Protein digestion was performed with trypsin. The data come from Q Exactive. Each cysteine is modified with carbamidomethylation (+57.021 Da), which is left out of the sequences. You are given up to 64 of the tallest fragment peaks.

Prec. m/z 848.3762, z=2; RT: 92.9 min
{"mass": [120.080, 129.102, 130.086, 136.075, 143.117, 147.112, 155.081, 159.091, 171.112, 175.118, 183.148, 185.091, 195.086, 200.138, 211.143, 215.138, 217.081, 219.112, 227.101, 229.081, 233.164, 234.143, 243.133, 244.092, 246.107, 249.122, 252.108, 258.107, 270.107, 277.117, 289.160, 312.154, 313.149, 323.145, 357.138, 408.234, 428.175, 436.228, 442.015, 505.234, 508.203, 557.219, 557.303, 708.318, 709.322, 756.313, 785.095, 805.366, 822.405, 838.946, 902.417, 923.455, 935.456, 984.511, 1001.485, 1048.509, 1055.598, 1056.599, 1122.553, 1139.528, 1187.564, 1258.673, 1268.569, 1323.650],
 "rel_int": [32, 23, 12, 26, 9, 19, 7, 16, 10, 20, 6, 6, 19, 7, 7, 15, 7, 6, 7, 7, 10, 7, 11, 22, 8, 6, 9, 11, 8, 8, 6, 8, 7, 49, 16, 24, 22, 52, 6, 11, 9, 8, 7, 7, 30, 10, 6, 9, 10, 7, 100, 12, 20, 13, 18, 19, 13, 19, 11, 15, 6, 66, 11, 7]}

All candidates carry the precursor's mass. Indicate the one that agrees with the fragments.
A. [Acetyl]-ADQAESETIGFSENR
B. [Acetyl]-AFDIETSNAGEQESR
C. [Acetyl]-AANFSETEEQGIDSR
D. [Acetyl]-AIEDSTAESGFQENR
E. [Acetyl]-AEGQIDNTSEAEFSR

A: [Acetyl]-ADQAESETIGFSENR.

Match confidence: 0.99
Peaks accounted for: 120.080 imm(F) | 175.118 y1 | 229.081 b2 | 289.160 y2 | 357.138 b3 | 428.175 b4 | 505.234 y4 | 557.219 b5 | 709.322 y6 | 822.405 y7 | 923.455 y8 | 1139.528 y10 | 1268.569 y11